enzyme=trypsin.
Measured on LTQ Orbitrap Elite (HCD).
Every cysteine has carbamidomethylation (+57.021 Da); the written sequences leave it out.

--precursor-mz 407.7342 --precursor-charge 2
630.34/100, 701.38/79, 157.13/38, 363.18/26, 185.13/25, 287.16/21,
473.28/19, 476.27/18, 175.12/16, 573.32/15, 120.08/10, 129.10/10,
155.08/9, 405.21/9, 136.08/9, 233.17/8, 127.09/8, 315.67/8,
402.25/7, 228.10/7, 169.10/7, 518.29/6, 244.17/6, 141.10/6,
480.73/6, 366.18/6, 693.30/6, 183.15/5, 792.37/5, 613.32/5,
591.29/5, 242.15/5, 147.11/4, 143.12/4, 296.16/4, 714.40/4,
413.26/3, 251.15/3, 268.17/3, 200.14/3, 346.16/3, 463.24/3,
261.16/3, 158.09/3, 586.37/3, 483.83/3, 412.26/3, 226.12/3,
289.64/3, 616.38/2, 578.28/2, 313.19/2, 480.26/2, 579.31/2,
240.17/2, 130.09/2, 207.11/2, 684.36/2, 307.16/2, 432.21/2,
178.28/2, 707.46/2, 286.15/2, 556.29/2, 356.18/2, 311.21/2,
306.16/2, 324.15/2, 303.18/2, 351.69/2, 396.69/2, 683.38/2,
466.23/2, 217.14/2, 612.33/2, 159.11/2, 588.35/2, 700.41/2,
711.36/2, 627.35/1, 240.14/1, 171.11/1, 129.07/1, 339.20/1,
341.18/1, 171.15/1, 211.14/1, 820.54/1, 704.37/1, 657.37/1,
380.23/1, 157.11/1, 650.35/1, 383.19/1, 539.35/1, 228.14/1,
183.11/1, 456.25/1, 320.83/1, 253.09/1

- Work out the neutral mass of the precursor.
  813.454 Da, calculated as (m/z − 1.00728) × 2.

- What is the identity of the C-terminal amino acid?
  Arginine, symbol R.

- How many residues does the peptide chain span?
  The peptide has 8 residues.

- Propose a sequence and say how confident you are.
  1. IAGPIGMR: 99%

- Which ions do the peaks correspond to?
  {"175.12": "y1+ +R", "306.16": "y2+ +M", "363.18": "y3+ +G", "476.27": "y4+ +I", "573.32": "y5+ +P", "287.16": "y5++", "630.34": "y6+ +G", "315.67": "y6++", "701.38": "y7+ +A", "185.13": "b2+ +IA", "242.15": "b3+ +G", "339.20": "b4+ +P", "157.11": "y1-H2O+", "158.09": "y1-NH3+", "346.16": "y3-NH3+", "556.29": "y5-NH3+", "613.32": "y6-NH3+", "307.16": "y6-NH3++", "684.36": "y7-NH3+", "157.13": "a2+", "311.21": "a4+", "127.09": "int(GP-CO)", "129.07": "int(AG)", "143.12": "int(IG-CO)", "155.08": "int(GP)", "171.11": "int(IG)", "183.15": "int(PI-CO)", "211.14": "int(PI)", "226.12": "int(AGP)", "268.17": "int(GPI)"}
Looks chimeric with: IHDPQLLTER [z=3] - b2+ 251.15, b3+ 366.18, y3+ 405.21, y4+ 518.29, b5+ 591.29, b6+ 704.37